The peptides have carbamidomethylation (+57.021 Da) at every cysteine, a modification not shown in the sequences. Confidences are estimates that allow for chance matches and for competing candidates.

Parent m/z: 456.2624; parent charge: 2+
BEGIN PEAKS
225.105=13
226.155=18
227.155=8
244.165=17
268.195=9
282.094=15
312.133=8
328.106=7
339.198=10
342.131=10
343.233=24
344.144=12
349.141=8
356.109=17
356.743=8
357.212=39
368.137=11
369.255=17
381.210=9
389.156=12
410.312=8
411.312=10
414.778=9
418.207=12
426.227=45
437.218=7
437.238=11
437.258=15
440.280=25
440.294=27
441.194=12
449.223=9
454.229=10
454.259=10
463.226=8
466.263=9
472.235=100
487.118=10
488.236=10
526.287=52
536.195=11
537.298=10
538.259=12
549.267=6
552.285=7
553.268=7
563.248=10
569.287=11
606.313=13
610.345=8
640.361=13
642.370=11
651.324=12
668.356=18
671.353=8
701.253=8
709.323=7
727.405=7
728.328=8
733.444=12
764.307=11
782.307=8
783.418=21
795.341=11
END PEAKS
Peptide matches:
* KLDDPVPK (98%)
Precursor error: -2.3 ppm
Matched intensity: 38%
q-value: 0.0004
Neutral mass: 910.510 Da
Residues whose order the peaks leave open: L2-D3, P7-K8
Peaks accounted for: [(244.165, "y2"), (343.233, "y3"), (440.280, "y4"), (783.418, "y7"), (357.212, "b3"), (472.235, "b4"), (569.287, "b5"), (668.356, "b6"), (226.155, "y2-H2O"), (537.298, "y5-H2O"), (339.198, "b3-H2O"), (454.229, "b4-H2O"), (651.324, "b6-NH3"), (640.361, "a6"), (344.144, "internal-LDD"), (441.194, "internal-LDDP")]

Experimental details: Proteins were subjected to digestion with trypsin. Instrument of acquisition: timsTOF Pro.